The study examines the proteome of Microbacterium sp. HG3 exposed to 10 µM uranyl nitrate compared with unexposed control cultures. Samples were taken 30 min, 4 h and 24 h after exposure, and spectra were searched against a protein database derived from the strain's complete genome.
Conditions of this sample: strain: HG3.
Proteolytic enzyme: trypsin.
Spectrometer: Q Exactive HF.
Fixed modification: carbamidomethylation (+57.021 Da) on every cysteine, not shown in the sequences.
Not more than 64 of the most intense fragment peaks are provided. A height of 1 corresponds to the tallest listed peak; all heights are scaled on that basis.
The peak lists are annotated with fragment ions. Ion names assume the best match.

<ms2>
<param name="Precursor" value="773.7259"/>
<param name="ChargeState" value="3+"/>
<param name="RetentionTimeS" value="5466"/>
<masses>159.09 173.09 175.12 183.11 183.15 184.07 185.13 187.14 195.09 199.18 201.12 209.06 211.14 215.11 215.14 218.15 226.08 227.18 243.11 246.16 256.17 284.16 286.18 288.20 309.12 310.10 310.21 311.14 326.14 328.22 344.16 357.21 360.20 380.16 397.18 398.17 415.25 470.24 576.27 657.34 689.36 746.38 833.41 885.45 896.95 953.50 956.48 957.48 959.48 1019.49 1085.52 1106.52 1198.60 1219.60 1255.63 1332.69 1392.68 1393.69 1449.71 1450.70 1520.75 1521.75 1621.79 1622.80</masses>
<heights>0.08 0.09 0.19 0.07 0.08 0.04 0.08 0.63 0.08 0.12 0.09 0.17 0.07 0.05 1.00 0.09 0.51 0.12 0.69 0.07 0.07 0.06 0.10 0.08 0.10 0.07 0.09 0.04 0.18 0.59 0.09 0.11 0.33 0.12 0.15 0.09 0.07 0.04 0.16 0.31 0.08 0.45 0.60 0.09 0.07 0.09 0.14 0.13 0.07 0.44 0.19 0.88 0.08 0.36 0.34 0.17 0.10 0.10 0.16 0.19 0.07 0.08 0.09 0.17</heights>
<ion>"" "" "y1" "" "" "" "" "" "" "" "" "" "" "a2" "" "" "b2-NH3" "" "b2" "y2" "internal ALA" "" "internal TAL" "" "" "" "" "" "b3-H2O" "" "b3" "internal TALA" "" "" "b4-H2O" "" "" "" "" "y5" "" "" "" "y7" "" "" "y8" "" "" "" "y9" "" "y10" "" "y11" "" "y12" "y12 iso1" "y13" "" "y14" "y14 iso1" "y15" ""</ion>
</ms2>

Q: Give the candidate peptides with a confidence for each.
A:
1) NQTALAVTAGHGLEALDTYFAR | 99%

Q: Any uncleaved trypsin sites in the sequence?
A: Zero.

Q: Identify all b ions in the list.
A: b2 and b3.